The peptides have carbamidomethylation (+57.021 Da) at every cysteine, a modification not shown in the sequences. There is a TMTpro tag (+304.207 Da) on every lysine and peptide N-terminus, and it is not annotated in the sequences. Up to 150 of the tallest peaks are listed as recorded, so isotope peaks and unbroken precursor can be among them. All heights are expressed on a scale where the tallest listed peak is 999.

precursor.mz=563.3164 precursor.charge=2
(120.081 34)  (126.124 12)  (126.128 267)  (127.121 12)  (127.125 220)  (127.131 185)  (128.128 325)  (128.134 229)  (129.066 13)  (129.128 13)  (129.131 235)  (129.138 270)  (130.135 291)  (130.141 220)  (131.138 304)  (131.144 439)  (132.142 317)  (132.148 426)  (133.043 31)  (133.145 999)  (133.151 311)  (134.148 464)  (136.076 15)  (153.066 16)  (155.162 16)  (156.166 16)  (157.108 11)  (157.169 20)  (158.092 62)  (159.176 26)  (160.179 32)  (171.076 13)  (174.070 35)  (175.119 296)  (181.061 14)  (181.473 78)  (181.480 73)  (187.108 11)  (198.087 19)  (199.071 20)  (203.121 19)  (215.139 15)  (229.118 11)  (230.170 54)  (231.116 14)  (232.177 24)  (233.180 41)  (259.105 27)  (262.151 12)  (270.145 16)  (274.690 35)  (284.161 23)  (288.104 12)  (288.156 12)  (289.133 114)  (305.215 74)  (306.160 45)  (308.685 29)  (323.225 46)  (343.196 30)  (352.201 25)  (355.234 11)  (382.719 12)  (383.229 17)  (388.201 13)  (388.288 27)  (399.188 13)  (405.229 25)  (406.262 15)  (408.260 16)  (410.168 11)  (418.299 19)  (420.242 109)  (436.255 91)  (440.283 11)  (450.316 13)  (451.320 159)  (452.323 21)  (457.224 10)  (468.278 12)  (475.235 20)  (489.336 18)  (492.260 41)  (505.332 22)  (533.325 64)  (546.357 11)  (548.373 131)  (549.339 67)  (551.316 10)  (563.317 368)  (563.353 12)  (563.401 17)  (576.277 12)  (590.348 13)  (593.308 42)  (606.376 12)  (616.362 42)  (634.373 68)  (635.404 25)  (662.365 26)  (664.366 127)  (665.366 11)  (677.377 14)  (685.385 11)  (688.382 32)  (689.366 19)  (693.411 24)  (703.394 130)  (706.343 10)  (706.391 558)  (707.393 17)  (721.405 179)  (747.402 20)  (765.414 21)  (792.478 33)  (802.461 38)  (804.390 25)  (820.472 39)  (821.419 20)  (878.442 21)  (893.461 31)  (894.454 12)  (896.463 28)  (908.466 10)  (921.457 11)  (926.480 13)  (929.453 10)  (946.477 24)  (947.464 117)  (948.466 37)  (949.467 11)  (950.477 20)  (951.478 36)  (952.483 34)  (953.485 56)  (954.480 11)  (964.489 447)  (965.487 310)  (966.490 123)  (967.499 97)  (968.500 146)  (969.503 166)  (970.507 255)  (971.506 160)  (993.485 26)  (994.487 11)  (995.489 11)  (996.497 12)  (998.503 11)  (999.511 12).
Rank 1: DLTSVMR
Assignment confidence: 99%
Alternatives: none found
Modifications: only the fixed ones
Theoretical neutral mass: 1124.6184 Da
Precursor mass error: -0.2 ppm
Explained intensity: 66%
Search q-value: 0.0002
Observed mass: 1124.618 Da
Fragment assignments: 126.124 is reporter ion, 126.128 is reporter ion, 127.121 is reporter ion, 127.125 is reporter ion, 127.131 is reporter ion, 128.128 is reporter ion, 128.134 is reporter ion, 129.128 is reporter ion, 129.131 is reporter ion, 129.138 is reporter ion, 130.135 is reporter ion, 130.141 is reporter ion, 131.138 is reporter ion, 131.144 is reporter ion, 132.142 is reporter ion, 132.148 is reporter ion, 133.145 is reporter ion, 133.151 is reporter ion, 134.148 is reporter ion, 157.108 is y1-H2O, 158.092 is y1-NH3, 175.119 is y1, 288.156 is y5-H2O(2+), 289.133 is y2-NH3, 305.215 is whole tag, 306.160 is y2, 388.201 is y3-NH3, 405.229 is y3, 420.242 is b1, 475.235 is y4-NH3, 492.260 is y4, 505.332 is a2, 533.325 is b2, 563.317 is p(2+), 576.277 is y5-NH3, 593.308 is y5, 606.376 is a3, 616.362 is b3-H2O, 634.373 is b3, 688.382 is y6-H2O, 689.366 is y6-NH3, 693.411 is a4, 703.394 is b4-H2O, 706.391 is y6, 707.393 is y6+i, 721.405 is b4, 792.478 is a5, 802.461 is b5-H2O, 820.472 is b5

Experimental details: Species in the dataset: Homo sapiens and Mus musculus. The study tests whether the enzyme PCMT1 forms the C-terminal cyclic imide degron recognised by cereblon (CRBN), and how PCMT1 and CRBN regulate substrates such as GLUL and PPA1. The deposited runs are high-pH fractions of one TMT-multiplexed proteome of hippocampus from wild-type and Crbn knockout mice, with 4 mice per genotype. Experimental condition: run type: fraction series; material: hippocampus; tmt channels: wild type and Crbn knockout mice (4 each); fraction: 10. Protease: trypsin. Measured on Orbitrap Eclipse (HCD).